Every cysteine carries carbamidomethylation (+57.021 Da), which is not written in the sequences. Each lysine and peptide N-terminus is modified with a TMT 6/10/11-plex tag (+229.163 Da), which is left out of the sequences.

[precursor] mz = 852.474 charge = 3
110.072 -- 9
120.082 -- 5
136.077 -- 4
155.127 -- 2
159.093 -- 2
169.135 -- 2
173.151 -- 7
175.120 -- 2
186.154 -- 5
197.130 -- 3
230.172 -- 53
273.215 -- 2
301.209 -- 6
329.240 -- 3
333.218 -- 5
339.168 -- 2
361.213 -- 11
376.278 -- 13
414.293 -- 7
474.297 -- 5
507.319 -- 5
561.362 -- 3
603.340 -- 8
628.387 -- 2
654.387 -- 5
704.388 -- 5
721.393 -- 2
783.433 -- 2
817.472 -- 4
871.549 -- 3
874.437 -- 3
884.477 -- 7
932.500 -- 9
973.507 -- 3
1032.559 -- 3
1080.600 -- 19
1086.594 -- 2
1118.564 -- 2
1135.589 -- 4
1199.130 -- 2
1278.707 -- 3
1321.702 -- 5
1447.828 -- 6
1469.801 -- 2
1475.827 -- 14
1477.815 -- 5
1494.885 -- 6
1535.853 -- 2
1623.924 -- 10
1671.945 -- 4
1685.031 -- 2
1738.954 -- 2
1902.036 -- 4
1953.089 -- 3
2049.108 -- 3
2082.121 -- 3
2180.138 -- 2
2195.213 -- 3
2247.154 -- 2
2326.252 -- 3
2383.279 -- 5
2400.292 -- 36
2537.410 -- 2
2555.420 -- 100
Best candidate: MLETIDEGKPVTEFMK 0.99
Mods: only the fixed ones | Monoisotopic mass: 2554.3995 Da | Explained intensity: 69% | Bond coverage: 14 of 15 | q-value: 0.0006
Assigned peaks: [(120.08, "imm F"), (230.17, "cleaved tag"), (333.22, "a1+"), (361.21, "b1+"), (376.28, "y1+"), (474.30, "b2+"), (507.32, "y2+"), (603.34, "b3+"), (654.39, "y3+"), (704.39, "b4+"), (783.43, "y4+"), (817.47, "b5+"), (884.48, "y5+"), (932.50, "b6+"), (1032.56, "y14-H2O++"), (1080.60, "y7+"), (1118.56, "b8+"), (1447.83, "a9+"), (1475.83, "b9+"), (1494.89, "y9+"), (1623.92, "y10+"), (1671.95, "b11+"), (1738.95, "y11+"), (1902.04, "b13+"), (1953.09, "y13+"), (2049.11, "b14+"), (2082.12, "y14+"), (2180.14, "b15+"), (2195.21, "y15+"), (2555.42, "parent+")]

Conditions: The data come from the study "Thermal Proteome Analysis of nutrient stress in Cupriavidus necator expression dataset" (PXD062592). Derived from Cupriavidus necator H16. Recorded for this sample: strain: H16; material: cells. Digestion of the proteins employed trypsin. The peptides were measured on Q Exactive. Where isotope peaks gave a fragment's charge, it was converted to its singly charged m/z.